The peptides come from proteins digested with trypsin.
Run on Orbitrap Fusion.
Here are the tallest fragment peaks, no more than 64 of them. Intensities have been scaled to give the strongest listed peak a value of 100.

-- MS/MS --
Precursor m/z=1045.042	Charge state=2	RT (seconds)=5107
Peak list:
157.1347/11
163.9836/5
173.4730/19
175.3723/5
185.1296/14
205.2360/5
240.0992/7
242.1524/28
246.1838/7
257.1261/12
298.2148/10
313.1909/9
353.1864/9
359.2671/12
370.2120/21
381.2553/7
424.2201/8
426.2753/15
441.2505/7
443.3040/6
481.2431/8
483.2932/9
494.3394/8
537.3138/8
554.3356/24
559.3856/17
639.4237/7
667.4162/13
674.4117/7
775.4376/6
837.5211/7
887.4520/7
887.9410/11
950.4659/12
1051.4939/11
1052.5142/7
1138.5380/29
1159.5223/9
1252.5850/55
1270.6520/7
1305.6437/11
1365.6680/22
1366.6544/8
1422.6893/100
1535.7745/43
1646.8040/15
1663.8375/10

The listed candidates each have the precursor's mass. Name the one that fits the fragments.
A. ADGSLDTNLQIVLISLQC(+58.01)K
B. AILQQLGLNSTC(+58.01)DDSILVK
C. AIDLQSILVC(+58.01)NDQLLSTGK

Which one? B, AILQQLGLNSTC(+58.01)DDSILVK. Matched b and y fragment ions: 0 for A, 18 for B and 1 for C.

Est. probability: 99%
Marked peaks: 246.1838 -> y2 +VK, 359.2671 -> y3 +L, 559.3856 -> y5 +SI, 674.4117 -> y6 +D, 950.4659 -> y8 +C(+58.01)D, 1051.4939 -> y9 +T, 1138.5380 -> y10 +S, 1252.5850 -> y11 +N, 1365.6680 -> y12 +L, 1422.6893 -> y13 +G, 1535.7745 -> y14 +L, 1663.8375 -> y15 +Q, 185.1296 -> b2 +AI, 298.2148 -> b3 +L, 426.2753 -> b4 +Q, 554.3356 -> b5 +Q, 667.4162 -> b6 +L, 837.5211 -> b8 +GL, 1646.8040 -> y15-NH3, 887.4520 -> y16-H2O(2+), 887.9410 -> y16-NH3(2+), 537.3138 -> b5-NH3, 157.1347 -> a2, 639.4237 -> a6, 242.1524 -> int LQ, 257.1261 -> int QQ, 370.2120 -> int LQQ, 483.2932 -> int ILQQ